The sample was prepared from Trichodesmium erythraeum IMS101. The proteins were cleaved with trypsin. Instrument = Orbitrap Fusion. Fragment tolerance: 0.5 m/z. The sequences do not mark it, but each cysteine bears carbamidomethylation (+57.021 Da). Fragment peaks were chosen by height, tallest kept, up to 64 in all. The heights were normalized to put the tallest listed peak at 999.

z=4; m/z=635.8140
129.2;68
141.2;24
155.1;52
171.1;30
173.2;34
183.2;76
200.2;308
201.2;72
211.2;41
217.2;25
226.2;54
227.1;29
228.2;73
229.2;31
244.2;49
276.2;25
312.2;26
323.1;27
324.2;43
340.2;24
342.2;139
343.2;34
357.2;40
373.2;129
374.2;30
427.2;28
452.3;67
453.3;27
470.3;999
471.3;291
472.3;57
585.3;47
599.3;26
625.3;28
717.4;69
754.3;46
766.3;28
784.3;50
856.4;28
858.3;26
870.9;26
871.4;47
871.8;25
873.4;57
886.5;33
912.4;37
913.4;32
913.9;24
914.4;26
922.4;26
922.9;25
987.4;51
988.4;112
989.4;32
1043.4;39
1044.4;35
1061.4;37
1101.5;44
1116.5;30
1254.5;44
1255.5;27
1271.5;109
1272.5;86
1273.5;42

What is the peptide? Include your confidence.
NLESIDKPIYNHETGMIDPPEK - 0.99

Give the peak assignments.
- y2+, 276.2
- y3+, 373.2
- y4+, 470.3
- y5+, 585.3
- y8+, 886.5
- y9+, 987.4
- y10+, 1116.5
- y15++, 870.9
- b2+, 228.2
- b3+, 357.2
- b15++, 856.4
- y4-H2O+, 452.3
- b2-NH3+, 211.2
- b3-NH3+, 340.2
- b4-NH3+, 427.2
- a2+, 200.2
- y3+ isotope, 374.2
- y4+ isotope, 471.3

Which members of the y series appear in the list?
y2, y3, y4, y5, y8, y9, y10 and y15.

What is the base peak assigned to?
For m/z 470.3, the assignment is y4+: the last 4 residues (PPEK), charge 1+.

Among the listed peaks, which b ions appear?
b2, b3 and b15.

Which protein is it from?
phosphoribulokinase (Tery_3654, Q10YF7), residues 79 to 100.